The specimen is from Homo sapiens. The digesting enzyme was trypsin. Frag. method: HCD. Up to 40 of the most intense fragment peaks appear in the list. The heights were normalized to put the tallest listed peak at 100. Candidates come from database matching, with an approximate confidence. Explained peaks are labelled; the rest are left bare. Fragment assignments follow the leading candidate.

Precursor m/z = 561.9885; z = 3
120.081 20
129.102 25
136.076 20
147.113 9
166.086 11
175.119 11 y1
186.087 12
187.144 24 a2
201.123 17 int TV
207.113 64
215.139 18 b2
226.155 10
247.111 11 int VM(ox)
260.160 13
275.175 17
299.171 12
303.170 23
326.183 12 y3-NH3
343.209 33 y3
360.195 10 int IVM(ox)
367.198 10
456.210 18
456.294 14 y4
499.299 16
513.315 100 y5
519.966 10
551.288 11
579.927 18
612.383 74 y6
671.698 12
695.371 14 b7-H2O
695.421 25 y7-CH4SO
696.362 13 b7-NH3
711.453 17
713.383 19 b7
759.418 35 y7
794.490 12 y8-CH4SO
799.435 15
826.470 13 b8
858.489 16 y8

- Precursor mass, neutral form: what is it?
  Mass (neutral) 1682.944 Da, computed as (m/z − 1.00728) × 3.

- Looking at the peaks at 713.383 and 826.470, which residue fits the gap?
  The peaks are 113.087 apart, matching leucine or isoleucine (L/I) with residue mass 113.084.

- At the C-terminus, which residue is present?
  Arginine (R)

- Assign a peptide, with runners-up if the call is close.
  LTNSPTVIVM(ox)VGLPAR (very high)

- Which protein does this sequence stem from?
  6-phosphofructo-2-kinase/fructose-2,6-bisphosphatase 3 (PFKFB3, Q16875), residues 31 to 46.

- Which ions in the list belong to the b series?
  b2, b7 and b8.